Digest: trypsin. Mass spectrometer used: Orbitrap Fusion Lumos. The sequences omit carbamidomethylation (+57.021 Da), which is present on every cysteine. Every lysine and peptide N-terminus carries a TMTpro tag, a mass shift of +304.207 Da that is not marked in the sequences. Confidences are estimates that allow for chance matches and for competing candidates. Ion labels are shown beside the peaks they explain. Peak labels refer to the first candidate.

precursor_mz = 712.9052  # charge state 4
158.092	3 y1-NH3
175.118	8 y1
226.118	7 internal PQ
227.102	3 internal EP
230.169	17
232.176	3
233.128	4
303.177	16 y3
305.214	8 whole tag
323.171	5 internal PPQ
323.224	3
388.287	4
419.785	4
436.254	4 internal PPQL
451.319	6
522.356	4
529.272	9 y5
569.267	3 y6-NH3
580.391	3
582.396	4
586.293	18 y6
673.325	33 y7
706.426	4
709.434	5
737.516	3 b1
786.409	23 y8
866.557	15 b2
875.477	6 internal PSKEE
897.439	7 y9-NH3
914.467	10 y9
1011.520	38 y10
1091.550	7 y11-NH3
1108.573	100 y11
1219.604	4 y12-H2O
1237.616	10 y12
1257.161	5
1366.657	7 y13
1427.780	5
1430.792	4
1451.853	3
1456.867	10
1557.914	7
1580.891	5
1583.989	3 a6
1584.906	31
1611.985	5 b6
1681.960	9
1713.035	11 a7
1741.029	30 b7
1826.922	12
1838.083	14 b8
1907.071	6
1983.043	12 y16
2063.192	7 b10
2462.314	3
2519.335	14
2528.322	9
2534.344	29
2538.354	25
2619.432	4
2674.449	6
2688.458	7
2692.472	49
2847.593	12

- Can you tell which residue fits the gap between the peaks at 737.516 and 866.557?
  Delta = 129.041; match: glutamate (E) (residue mass 129.043).

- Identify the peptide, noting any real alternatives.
  KEPSKEEPPQLSGPEAGR [secure]

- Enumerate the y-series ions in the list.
  y1, y3, y5, y6, y7, y8, y9, y10, y11, y12, y13 and y16.

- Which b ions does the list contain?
  b1, b2, b6, b7, b8 and b10.